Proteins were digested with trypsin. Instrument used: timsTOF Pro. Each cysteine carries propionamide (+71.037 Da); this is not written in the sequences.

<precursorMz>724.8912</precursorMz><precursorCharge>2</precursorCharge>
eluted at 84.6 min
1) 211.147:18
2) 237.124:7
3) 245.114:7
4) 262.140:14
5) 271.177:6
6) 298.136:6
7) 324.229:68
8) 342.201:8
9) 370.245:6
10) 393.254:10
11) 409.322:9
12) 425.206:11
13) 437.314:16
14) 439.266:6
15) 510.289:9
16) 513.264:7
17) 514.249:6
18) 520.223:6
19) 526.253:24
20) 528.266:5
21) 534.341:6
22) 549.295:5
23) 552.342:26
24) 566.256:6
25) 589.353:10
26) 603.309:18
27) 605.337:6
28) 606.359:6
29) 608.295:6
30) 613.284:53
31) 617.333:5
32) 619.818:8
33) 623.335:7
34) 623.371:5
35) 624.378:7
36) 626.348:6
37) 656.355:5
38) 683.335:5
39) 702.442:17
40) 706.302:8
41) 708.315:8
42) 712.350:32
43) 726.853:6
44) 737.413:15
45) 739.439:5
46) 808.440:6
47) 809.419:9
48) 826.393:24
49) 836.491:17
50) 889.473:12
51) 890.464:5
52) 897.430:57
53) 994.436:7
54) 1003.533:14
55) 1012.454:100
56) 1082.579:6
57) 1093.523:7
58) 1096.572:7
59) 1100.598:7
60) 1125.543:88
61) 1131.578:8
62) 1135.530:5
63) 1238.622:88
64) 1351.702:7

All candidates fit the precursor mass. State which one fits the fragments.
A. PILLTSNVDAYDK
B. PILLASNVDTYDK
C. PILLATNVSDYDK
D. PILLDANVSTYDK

The peptide is PILLDANVSTYDK (D). Match counts for b and y ions: 11 for A, 11 for B, 10 for C and 19 for D.

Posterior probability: 0.99
Ion assignments:
262.14  y(2) +DK
425.21  y(3) +Y
526.25  y(4) +T
613.28  y(5) +S
712.35  y(6) +V
826.39  y(7) +N
897.43  y(8) +A
1012.45  y(9) +D
1125.54  y(10) +L
1238.62  y(11) +L
619.82  y(11) 2+
1351.70  y(12) +I
211.15  b(2) +PI
324.23  b(3) +L
437.31  b(4) +L
552.34  b(5) +D
623.37  b(6) +A
737.41  b(7) +N
836.49  b(8) +V
245.11  y(2)-NH3
994.44  y(9)-H2O
342.20  internal LLD